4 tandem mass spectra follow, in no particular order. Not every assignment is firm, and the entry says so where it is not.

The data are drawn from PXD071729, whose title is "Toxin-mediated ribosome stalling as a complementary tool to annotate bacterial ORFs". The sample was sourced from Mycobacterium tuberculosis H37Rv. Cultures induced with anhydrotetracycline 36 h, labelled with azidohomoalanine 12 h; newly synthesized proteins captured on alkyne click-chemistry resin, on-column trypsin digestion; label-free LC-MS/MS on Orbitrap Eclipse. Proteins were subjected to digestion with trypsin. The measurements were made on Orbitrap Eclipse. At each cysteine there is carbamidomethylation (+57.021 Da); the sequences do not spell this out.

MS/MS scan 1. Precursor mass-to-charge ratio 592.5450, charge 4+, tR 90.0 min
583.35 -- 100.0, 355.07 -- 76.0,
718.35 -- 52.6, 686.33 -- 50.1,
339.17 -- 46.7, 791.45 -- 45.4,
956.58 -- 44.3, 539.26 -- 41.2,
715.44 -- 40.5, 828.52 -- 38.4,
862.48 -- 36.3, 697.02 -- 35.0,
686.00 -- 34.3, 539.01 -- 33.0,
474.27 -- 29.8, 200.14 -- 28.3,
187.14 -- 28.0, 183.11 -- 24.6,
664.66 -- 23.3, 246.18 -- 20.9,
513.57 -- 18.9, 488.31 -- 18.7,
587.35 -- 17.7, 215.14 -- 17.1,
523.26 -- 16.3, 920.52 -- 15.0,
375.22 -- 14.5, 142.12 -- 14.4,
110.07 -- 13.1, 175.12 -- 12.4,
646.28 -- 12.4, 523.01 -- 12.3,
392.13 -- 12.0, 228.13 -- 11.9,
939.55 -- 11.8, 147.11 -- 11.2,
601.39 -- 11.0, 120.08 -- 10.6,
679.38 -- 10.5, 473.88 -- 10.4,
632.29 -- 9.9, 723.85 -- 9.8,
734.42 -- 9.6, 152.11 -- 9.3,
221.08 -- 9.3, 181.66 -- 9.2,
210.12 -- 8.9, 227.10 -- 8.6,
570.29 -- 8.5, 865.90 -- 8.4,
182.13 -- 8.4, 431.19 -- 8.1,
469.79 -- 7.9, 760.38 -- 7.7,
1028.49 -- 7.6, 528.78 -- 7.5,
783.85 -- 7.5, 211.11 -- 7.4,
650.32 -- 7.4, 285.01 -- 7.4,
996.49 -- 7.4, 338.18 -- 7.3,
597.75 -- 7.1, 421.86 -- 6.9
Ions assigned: y1 +R 175.12; y4 +GIE 474.27; y5 +L 587.35; y6 +F 734.42; y7 +G 791.45; y8 +A 862.48; y10^2 +GH 528.78; y12^2 +NE 650.32; y13^2 +M[Oxidation] 723.85; y15^2 +FH 865.90; y18^2 +PEV 1028.49; y18^3 686.00; y19^3 +P 718.35; y19^4 539.01; b2 +LT 215.14; y14-NH3^2 783.85; y18-CH4SO^2 996.49; a2 187.14; int. PPEVF 570.29; immonium H 110.07; immonium F 120.08; y19^4 iso1 539.26; y18^3 iso1 686.33
Assignment: LTPPEVFHM[Oxidation]NEGHAGFLGIER
Match confidence: near certain, 99%
Apparently also in the isolation window: QVQLNILEVK, 2+, precursor 592.36. Ions: y1 147.11; b2 228.13; y2 246.18; y3 375.22; y4 488.31; y5 601.39; y6 715.44; y7 828.52; y8 956.58

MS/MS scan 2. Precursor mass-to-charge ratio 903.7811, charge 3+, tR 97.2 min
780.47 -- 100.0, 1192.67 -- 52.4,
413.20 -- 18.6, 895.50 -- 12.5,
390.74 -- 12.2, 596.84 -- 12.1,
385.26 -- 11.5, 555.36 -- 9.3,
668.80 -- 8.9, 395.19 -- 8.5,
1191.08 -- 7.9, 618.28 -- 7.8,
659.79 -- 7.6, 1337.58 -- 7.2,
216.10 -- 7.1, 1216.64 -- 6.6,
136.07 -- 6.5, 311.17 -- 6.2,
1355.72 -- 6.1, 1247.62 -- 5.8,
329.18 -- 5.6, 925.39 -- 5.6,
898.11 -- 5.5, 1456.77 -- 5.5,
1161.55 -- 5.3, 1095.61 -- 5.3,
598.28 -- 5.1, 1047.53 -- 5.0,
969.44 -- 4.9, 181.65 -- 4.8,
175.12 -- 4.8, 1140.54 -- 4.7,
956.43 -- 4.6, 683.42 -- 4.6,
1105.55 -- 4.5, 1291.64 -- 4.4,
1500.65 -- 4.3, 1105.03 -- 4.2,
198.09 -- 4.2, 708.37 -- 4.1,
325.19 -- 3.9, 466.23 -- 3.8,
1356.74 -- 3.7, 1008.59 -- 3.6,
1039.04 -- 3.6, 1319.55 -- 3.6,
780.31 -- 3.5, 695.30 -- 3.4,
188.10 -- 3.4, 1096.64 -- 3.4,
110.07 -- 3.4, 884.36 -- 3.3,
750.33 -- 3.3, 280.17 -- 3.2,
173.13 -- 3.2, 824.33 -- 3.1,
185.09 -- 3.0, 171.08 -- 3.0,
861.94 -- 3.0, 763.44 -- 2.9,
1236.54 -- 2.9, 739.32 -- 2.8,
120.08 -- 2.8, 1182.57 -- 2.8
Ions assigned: y1 +R 175.12; y3 +PL 385.26; y5 +GL 555.36; y6 +Q 683.42; y7 +P 780.47; y7^2 390.74; y8 +D 895.50; y9 +L 1008.59; y10 +S 1095.61; y11 +P 1192.67; y11^2 596.84; y12 +Y 1355.72; y13 +T 1456.77; y15^2 +HE 861.94; y18^2 +GWQ 1047.53; y19^2 +D 1105.03; y20^2 +A 1140.54; y21^2 +T 1191.08; y22^2 +L 1247.62; b2 +QS 216.10; b3 +L 329.18; y7-NH3 763.44; y21-NH3^2 1182.57; b2-H2O 198.09; b3-H2O 311.17; b4-NH3 413.20; b6-H2O 598.28; b9-H2O 969.44; b11-NH3 1236.54; b11-H2O^2 618.28; b12-NH3 1337.58; b12-H2O^2 668.80; b13-NH3 1500.65; b13-H2O^2 750.33; b17-H2O^2 956.43; a2 188.10; p-NH3^3 898.11; int. PS 185.09; immonium H 110.07; immonium Y 136.07
Assignment: QSLTADGWQHETYPSLDPQGLPLR
Match confidence: near certain, 99%

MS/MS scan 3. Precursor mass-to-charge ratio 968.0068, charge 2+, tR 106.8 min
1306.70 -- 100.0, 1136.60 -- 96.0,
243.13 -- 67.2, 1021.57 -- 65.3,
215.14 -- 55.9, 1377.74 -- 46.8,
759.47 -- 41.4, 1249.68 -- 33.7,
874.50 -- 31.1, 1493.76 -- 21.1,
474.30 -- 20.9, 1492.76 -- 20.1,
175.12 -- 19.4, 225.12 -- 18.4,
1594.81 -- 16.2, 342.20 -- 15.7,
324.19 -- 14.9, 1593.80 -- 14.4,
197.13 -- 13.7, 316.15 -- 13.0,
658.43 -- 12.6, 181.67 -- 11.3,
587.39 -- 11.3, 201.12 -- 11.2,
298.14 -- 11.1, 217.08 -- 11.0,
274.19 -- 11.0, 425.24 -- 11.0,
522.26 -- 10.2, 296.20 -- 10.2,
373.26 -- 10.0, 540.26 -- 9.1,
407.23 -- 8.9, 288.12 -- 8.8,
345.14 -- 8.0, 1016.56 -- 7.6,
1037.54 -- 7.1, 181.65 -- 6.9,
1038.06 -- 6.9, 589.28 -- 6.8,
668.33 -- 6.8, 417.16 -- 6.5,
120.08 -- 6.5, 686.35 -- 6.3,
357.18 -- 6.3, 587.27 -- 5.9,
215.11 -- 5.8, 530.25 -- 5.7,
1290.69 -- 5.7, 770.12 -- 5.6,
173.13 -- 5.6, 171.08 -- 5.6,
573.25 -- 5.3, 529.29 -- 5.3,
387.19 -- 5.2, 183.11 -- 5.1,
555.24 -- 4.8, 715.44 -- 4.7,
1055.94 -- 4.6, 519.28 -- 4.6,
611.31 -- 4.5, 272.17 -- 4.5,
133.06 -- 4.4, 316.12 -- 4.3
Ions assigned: y1 +R 175.12; y2 +V 274.19; y3 +V 373.26; y4 +T 474.30; y5 +L 587.39; y6 +A 658.43; y7 +T 759.47; y8 +D 874.50; y9 +F 1021.57; y10 +D 1136.60; y11 +L 1249.68; y12 +G 1306.70; y13 +A 1377.74; y14 +D 1492.76; b2 +EL 243.13; b3 +V 342.20; b2-H2O 225.12; b3-H2O 324.19; b4-H2O 425.24; b5-H2O 540.26; b7-H2O 668.33; a2 215.14; int. VT-CO 173.13; int. VT-H2O 183.11; int. VT 201.12; int. TD 217.08; int. TDA 288.12; int. VTD-H2O 298.14; int. VTD 316.15; int. TDAG 345.14; int. DAGL 357.18; int. VTDA 387.19; immonium F 120.08; y14 iso1 1493.76
Assignment: ELVTDAGLDFDTALTVVR
Match confidence: near certain, 99%

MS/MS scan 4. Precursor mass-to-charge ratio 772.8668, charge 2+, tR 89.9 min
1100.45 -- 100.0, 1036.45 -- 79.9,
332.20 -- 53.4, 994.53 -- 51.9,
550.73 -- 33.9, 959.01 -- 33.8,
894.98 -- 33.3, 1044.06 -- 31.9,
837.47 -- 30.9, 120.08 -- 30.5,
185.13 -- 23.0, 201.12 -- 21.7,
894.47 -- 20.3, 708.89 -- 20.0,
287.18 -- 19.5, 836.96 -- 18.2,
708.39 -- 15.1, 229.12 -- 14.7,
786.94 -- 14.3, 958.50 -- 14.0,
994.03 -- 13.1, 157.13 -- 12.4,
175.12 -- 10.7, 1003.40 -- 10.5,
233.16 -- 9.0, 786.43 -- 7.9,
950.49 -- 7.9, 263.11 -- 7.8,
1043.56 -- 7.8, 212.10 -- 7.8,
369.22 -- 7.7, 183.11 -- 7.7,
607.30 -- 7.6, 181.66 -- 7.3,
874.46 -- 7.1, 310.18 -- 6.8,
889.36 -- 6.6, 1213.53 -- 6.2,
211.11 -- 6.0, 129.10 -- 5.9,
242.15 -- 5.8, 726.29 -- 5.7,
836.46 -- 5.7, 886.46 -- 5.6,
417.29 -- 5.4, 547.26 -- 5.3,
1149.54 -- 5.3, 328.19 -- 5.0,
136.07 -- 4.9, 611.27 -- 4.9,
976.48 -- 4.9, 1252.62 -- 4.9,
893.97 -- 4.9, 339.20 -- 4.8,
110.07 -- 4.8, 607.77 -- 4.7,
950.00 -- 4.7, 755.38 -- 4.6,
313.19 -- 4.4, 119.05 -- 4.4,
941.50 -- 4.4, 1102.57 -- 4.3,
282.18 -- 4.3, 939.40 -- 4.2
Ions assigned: y1 +R 175.12; y5 611.27; y6 +D 726.29; y7 +Y 889.36; y8 +N 1003.40; y9 +P 1100.45; y9^2 550.73; y10 +L 1213.53; b2 +IA 185.13; b3 +F 332.20; y5-CH4SO 547.26; y8-CH4SO 939.40; y9-CH4SO 1036.45; y10-CH4SO 1149.54; a2 157.13; immonium F 120.08; immonium Y 136.07
Assignment: IAFLPNYDM[Oxidation]SMAR
Match confidence: toss-up, 50%
Also possible: IAFLPNYDMSM[Oxidation]AR [toss-up, 45%]
These differ only in where the modification sits.